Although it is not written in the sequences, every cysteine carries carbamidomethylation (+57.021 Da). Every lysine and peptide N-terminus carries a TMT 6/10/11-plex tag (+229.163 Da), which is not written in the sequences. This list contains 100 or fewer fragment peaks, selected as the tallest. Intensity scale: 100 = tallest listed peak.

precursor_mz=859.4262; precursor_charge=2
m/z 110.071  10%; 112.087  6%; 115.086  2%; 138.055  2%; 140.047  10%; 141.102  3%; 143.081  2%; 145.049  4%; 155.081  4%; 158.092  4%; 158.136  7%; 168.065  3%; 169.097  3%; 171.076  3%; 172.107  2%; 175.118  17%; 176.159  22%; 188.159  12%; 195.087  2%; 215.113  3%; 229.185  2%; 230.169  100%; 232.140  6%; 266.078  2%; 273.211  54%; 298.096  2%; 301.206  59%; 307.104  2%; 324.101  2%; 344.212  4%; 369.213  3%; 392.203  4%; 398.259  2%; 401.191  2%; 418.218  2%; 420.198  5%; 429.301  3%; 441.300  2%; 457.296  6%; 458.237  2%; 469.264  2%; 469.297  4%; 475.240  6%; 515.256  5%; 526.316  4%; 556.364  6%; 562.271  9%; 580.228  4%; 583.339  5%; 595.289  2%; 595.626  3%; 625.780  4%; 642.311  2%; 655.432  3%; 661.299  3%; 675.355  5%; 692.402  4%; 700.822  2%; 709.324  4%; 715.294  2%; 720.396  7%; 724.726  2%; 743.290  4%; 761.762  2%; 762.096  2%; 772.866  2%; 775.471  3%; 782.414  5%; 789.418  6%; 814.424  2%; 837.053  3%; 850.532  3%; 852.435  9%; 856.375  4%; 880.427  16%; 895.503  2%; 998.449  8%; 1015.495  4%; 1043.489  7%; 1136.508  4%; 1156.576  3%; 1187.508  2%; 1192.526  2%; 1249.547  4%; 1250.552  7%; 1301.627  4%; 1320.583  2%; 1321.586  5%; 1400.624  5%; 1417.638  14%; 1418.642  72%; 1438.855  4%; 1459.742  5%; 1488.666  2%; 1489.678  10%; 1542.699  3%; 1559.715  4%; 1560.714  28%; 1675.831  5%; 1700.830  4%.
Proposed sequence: APAGGHCYISGWGR
Estimated confidence: 99%
PTMs: only the fixed ones; Theoretical neutral mass: 1716.8357 Da; Precursor error: +1.2 ppm; Intensity explained: 53%; Bond coverage: 13 of 13; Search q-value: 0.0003; Source protein: Peptidase S1 domain-containing protein (NEMVEDRAFT_v1g199428, A7RMT5); Species: Nematostella vectensis
Identified fragments: [(110.07, "immonium H"), (112.09, "immonium R-NH3"), (158.09, "y1-NH3"), (175.12, "y1"), (215.11, "y2-NH3"), (230.17, "cleaved tag"), (232.14, "y2"), (273.21, "a1"), (301.21, "b1"), (398.26, "b2"), (401.19, "y3-NH3"), (418.22, "y3"), (420.20, "internal-PAGGH"), (441.30, "a3"), (469.30, "b3"), (475.24, "y4"), (526.32, "b4"), (562.27, "y5"), (580.23, "internal-PAGGHC"), (583.34, "b5"), (675.36, "y6"), (692.40, "a6"), (709.32, "y13++"), (720.40, "b6"), (852.44, "a7"), (880.43, "b7"), (998.45, "y8"), (1015.50, "a8"), (1043.49, "b8"), (1156.58, "b9"), (1192.53, "y10"), (1249.55, "y11"), (1320.58, "y12"), (1400.62, "y13-NH3"), (1417.64, "y13")]

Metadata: The sample is from Nematostella vectensis. The sample: material: decellularized mesoglea (extracellular matrix). The peptides result from digestion with trypsin. The peptides were measured on Q Exactive.